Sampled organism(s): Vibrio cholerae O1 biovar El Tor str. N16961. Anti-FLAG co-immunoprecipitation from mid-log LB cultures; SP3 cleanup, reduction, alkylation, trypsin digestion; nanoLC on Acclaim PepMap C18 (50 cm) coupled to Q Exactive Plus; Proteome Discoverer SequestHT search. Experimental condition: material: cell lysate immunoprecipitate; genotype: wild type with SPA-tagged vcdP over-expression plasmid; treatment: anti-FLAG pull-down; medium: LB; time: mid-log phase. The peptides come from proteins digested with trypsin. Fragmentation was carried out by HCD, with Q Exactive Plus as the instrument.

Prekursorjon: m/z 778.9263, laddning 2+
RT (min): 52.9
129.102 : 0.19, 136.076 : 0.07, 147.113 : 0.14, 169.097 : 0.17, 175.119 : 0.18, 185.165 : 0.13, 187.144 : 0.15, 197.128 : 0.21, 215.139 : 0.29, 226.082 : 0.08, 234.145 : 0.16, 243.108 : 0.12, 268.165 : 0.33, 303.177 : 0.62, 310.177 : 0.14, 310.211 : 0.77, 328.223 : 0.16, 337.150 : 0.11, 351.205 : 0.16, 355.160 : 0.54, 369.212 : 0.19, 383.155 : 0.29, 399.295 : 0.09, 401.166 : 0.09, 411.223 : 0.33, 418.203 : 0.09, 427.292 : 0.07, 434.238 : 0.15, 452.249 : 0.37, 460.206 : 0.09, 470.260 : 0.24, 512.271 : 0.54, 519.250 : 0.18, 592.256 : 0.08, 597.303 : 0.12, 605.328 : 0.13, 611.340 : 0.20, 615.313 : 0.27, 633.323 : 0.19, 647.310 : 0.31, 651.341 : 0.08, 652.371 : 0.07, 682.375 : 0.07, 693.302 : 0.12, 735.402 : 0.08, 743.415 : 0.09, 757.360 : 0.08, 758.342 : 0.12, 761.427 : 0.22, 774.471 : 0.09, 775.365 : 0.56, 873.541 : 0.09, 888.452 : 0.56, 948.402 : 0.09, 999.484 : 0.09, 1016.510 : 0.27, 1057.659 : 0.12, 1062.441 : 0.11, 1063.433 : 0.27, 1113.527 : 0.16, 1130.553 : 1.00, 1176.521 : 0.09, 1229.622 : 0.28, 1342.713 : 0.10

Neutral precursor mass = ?
The calculation (m/z − 1.00728) × 2 returns 1555.838 Da.

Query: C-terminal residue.
Residue: arginine (R).

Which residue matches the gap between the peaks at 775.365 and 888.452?
Observed difference: 113.087. Matching residue: leucine or isoleucine (L/I). Residue mass: 113.084.

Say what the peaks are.
175.119 is y1, 303.177 is y2, 418.203 is y3, 519.250 is y4, 647.310 is y5, 775.365 is y6, 888.452 is y7, 1016.510 is y8, 1130.553 is y9, 1229.622 is y10, 615.313 is y10^2+, 1342.713 is y11, 215.139 is b2, 328.223 is b3, 427.292 is b4, 757.360 is y6-18, 758.342 is y6-17, 999.484 is y8-17, 1113.527 is y9-17, 197.128 is b2-18, 310.211 is b3-18, 652.371 is b6-17, 187.144 is a2, 399.295 is a4, 243.108 is int. NQ

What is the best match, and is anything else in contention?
{"LTLVNQLQQTDQR": "99%"}

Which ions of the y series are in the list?
y1, y2, y3, y4, y5, y6, y7, y8, y9, y10 and y11.

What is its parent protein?
Polar flagellar FlgN (VC_2205, Q9KQ02), residues 47 to 59.

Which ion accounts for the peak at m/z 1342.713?
That's y11 at m/z 1342.713, in other words the last 11 residues (LVNQLQQTDQR), charge 1+.